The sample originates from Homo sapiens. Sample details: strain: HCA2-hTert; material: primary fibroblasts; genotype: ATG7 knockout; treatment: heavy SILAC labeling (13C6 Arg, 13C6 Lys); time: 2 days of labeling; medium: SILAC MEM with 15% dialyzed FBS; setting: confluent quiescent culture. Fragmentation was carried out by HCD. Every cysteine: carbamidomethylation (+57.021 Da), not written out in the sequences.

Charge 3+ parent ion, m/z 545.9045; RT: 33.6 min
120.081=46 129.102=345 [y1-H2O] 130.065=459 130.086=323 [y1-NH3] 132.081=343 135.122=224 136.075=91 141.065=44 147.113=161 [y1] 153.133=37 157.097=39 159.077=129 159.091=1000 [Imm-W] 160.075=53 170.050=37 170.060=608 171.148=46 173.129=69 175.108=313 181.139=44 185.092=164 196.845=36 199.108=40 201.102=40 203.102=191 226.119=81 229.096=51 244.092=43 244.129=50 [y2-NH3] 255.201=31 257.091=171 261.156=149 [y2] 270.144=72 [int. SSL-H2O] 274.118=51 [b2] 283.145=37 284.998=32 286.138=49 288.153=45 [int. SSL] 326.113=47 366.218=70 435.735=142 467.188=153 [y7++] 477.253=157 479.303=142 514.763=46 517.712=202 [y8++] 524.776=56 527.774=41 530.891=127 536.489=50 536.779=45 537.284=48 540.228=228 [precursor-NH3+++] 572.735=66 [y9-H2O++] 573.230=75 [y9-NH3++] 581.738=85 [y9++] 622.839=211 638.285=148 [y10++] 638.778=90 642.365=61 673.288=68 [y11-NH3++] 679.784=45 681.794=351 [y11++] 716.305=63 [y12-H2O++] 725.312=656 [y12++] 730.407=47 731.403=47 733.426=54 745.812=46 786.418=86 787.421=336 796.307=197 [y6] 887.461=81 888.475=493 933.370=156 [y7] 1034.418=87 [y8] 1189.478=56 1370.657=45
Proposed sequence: WSSLQTHCCSQNK
Conf.: 99%
Modifications: only the fixed ones
Chemical formula: C66H102N22O23S2
Calculated monoisotopic mass: 1634.6930 Da
Precursor mass error: -0.8 ppm
Intensity explained: 43%
Bond coverage: 9 of 12
From protein: Lysosomal protective protein (CTSA, P10619)
Protein's organism: Homo sapiens